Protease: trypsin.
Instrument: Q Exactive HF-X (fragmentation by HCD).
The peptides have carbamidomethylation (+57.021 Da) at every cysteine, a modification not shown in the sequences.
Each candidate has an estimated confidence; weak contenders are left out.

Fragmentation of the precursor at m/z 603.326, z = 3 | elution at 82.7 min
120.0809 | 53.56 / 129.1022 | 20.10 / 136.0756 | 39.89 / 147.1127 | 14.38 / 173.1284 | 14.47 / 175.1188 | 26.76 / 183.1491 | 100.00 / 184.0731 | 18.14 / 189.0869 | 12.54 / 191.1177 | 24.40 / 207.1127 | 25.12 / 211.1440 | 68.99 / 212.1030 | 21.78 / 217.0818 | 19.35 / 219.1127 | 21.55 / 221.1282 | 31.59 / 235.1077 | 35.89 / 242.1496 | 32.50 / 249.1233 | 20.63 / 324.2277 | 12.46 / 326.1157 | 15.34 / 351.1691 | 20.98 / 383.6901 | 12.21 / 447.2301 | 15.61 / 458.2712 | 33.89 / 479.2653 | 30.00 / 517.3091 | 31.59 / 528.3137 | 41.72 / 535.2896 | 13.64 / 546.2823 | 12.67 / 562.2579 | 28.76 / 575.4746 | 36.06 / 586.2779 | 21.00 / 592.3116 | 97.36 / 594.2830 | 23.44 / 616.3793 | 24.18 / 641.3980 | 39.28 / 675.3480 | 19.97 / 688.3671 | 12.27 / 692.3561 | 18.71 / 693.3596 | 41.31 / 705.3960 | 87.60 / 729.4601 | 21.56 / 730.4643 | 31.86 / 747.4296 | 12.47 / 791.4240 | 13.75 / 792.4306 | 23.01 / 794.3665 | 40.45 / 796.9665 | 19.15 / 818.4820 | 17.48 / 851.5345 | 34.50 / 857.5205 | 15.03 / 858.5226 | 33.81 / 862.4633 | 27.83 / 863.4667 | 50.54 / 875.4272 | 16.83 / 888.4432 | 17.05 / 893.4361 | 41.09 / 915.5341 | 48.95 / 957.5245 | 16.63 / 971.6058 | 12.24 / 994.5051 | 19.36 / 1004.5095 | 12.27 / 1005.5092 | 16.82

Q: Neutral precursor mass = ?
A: First m/z − 1.00728, then × 3: 1806.956 Da.

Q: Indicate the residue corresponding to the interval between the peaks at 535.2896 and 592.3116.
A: Measured gap 57.0220 versus residue mass 57.0215: a match to glycine (G).

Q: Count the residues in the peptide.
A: 16 amino acid residues.

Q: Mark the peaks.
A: 147.1127 y1 +K, 351.1691 y3 +M(+15.99)G, 535.2896 y5 +AL, 592.3116 y6 +G, 705.3960 y7 +I, 818.4820 y8 +I, 915.5341 y9 +P, 458.2712 y9(2+), 794.3665 b6, 893.4361 b7 +V, 129.1022 y1-H2O, 528.3137 y6-CH4SO, 641.3980 y7-CH4SO, 688.3671 y7-NH3, 851.5345 y9-CH4SO, 875.4272 b7-H2O, 242.1496 int. IGA, 324.2277 int. PII, 136.0756 imm(Y)

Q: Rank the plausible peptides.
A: AEK(+114.04)TSYVPIIGALM(+15.99)GK
Match confidence: 99%

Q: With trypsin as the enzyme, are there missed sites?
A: Zero missed sites.

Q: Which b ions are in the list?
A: b6 and b7.

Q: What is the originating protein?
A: alpha-1,3-glucan synthase (A0A0F7SQK3), residues 1104 to 1119.

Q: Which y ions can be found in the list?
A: y1, y3, y5, y6, y7, y8 and y9.